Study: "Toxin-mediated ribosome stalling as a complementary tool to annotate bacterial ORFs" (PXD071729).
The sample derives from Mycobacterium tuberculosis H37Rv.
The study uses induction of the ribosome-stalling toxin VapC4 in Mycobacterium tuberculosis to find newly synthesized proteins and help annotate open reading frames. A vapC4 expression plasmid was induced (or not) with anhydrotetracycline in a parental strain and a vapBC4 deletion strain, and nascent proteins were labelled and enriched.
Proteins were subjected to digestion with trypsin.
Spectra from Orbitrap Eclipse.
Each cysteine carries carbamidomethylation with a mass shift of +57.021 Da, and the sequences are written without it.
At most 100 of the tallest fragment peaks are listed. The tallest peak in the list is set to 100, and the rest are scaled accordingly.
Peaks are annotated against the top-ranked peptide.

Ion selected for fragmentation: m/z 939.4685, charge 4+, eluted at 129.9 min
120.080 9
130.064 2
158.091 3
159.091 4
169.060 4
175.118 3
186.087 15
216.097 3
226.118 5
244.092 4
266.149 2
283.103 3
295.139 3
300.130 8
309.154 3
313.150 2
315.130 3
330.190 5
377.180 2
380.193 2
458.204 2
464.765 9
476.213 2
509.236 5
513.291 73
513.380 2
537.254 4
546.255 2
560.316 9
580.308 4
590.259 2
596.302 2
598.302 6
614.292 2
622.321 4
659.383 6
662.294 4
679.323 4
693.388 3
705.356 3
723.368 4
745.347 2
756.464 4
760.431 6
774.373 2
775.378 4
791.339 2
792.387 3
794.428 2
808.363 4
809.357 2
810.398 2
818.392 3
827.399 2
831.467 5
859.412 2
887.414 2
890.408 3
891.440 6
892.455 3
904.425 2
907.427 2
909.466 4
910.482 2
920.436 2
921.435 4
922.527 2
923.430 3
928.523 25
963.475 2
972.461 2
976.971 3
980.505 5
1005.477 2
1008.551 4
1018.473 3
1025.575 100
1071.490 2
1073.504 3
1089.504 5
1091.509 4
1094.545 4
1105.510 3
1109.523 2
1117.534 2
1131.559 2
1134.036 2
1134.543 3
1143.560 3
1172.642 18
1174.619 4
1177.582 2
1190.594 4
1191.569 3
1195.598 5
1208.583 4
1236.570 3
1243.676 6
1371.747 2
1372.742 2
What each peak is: y1 175.118 | y6 560.316 | y7 659.383 | y8 760.431 | y9 831.467 | y10 928.523 | y10^2+ 464.765 | y11 1025.575 | y11^2+ 513.291 | y12 1172.642 | y13 1243.676 | y14 1371.747 | b2 186.087 | b3 300.130 | b7 679.323 | b8 808.363 | b9 921.435 | b11 1109.523 | b12 1208.583 | y11-NH3 1008.551 | b2-NH3 169.060 | b3-NH3 283.103 | b7-NH3 662.294 | b8-NH3 791.339 | b9-NH3 904.425 | b11-H2O 1091.509 | b12-NH3 1191.569 | a2 158.091 | internal NT 216.097 | internal PQ 226.118 | internal DQ 244.092 | internal PPA 266.149 | internal NTP-H2O 295.139 | internal NPP 309.154 | internal NTP 313.150 | internal NAE 315.130 | internal ANPP 380.193 | internal PQSY 476.213 | internal PPNAE 509.236 | internal PPNAEL 622.321 | internal PQSYWL 775.378 | immonium F 120.080 | immonium W 159.091 | y14 isotope 1372.742
First choice: NANPPNAELTSVANTPQSYWLDQAFPPATVGGTVAR (highly likely, 90%)
Modified residues: none
Theoretical neutral mass: 3753.8387 Da